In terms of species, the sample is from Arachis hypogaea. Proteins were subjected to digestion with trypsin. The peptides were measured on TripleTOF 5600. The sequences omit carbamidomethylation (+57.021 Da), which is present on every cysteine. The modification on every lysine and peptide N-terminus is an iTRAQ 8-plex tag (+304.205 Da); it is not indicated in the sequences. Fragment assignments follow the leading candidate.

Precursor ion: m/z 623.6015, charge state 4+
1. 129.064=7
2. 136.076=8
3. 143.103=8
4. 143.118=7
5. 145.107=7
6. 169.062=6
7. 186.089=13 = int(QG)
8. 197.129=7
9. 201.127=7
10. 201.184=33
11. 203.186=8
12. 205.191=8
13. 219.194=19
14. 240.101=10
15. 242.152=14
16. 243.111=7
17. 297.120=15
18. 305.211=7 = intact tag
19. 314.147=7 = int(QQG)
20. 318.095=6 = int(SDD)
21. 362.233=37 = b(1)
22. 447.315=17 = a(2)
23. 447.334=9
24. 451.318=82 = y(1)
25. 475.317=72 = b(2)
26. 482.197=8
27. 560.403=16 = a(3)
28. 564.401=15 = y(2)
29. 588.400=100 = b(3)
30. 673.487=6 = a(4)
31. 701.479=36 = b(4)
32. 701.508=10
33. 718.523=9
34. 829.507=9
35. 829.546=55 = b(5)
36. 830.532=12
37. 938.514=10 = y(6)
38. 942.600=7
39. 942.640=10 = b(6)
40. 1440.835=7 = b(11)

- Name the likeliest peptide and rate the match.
  GLLLQIQQGQGIGSDDIK
Reliability: 0.99

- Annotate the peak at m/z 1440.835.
  Ion: b(11). m/z: 1440.835. Corresponds to the first 11 residues (GLLLQIQQGQG), charge 1+.

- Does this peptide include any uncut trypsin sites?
  Count: 0.